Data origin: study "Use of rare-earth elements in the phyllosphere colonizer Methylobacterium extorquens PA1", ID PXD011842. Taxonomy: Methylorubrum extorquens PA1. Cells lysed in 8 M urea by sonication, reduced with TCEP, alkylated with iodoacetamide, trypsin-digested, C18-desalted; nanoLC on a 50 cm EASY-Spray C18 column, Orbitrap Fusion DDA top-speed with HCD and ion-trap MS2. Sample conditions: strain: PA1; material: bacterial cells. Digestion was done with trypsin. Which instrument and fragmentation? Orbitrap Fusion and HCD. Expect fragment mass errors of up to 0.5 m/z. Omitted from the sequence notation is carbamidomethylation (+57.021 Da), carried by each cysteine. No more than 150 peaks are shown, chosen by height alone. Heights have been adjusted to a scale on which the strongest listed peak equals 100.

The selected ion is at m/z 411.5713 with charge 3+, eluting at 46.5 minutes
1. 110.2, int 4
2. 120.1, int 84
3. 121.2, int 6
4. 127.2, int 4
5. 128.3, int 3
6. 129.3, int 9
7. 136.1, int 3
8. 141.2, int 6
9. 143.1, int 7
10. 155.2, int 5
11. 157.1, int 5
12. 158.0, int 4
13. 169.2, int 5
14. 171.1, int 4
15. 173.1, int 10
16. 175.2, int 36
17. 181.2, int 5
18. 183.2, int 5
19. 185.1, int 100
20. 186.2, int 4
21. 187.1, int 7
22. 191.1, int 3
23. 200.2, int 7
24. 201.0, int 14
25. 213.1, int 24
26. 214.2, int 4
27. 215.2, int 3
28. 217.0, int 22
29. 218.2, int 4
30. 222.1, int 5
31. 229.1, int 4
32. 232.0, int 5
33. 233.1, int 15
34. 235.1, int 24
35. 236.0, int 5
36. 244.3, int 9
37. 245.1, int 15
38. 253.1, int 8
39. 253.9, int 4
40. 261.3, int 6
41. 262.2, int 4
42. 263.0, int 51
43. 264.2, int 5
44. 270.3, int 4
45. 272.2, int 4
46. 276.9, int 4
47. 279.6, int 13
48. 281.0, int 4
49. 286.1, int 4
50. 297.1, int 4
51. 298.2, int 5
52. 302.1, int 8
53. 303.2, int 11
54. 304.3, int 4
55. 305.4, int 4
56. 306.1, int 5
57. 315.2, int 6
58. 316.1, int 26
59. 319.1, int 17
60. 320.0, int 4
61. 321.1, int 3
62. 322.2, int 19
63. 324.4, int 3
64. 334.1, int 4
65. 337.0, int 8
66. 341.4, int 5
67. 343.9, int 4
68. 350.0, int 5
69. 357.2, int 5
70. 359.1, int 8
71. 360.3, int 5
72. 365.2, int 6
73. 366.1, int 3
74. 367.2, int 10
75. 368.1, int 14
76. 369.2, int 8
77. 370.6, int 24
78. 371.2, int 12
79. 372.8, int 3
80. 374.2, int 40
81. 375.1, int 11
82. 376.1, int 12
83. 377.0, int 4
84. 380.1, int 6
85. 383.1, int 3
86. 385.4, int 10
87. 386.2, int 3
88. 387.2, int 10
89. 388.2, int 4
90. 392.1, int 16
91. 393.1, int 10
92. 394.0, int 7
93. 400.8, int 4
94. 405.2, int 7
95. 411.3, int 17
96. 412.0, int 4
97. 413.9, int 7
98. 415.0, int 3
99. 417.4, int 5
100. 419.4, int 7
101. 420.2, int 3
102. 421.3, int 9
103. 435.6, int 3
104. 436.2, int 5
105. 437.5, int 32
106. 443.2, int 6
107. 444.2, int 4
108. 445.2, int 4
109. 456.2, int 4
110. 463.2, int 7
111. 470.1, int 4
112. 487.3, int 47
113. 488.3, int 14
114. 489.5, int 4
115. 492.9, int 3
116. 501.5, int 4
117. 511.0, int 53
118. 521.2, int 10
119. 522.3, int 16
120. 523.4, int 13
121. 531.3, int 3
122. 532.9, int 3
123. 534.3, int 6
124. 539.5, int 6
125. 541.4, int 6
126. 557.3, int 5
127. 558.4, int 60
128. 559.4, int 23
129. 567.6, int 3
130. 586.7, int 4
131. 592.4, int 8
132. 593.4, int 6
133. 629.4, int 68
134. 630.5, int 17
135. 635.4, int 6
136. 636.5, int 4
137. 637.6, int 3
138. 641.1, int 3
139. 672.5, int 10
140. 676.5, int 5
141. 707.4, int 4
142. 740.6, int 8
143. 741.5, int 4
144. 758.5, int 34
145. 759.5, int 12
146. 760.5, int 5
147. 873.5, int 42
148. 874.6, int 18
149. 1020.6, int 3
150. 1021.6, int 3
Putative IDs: {"VLFDEAAIAKR": "99%"}
Mods: none
Calculated monoisotopic mass: 1231.6925 Da
Error: -0.3 ppm
Backbone bonds with an ion: 8 of 10
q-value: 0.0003
Protein: Hypoxanthine phosphoribosyltransferase (hpt, A0A2N9AQD2)
Order taken from the database: V1-L2, I8-A9
Assignments:
| m/z | ion |
|---|---|
| 175.2 | y1+ |
| 303.2 | y2+ |
| 487.3 | y4+ |
| 244.3 | y4++ |
| 558.4 | y5+ |
| 279.6 | y5++ |
| 629.4 | y6+ |
| 758.5 | y7+ |
| 873.5 | y8+ |
| 437.5 | y8++ |
| 1020.6 | y9+ |
| 511.0 | y9++ |
| 213.1 | b2+ |
| 421.3 | b8-H2O++ |
| 185.1 | a2+ |
| 374.2 | y3+ or b7++ |
| 120.1 | imm. F |
| 488.3 | y4+ isotope |
| 559.4 | y5+ isotope |
| 630.5 | y6+ isotope |
| 759.5 | y7+ isotope |
| 874.6 | y8+ isotope |